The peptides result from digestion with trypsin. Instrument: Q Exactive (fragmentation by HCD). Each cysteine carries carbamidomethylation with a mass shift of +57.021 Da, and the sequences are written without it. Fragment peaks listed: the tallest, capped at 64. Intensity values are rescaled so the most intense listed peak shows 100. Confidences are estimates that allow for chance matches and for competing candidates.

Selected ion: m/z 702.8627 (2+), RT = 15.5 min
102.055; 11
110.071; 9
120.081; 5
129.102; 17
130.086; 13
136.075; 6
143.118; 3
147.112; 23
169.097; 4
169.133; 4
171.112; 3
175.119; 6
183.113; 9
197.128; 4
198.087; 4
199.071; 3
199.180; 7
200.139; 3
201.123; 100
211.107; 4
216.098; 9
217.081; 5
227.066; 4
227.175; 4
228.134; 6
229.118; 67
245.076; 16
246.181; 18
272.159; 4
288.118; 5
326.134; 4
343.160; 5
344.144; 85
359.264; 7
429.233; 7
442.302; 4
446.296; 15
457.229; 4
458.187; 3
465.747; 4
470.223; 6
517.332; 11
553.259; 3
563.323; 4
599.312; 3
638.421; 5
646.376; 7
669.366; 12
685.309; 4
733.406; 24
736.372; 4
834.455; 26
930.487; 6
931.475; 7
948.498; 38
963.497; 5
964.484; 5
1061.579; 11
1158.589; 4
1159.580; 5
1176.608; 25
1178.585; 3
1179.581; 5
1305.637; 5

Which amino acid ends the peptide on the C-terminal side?
The residue is lysine (K).

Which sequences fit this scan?
VEDLNTSEASIVK
Match confidence: secure
Next best: none

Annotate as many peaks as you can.
E immonium 102.055; y1-H2O 129.102; y1-NH3 130.086; y1 147.112; int. NT-H2O 198.087; int. SE-H2O 199.071; int. LN-CO 200.139; a2 201.123; b2-H2O 211.107; int. NT 216.098; int. SE 217.081; int. ED-H2O 227.066; int. LN 228.134; b2 229.118; int. ED 245.076; y2 246.181; int. ASI 272.159; int. SEA 288.118; b3-H2O 326.134; int. DLN 343.160; b3 344.144; y3 359.264; a4 429.233; y4 446.296; b4 457.229; y9-H2O^2 465.747; y5 517.332; b5-H2O 553.259; y6 646.376; y7 733.406; y8 834.455; y9-H2O 930.487; y9-NH3 931.475; y9 948.498; y10 1061.579; y11-H2O 1158.589; y11-NH3 1159.580; y11 1176.608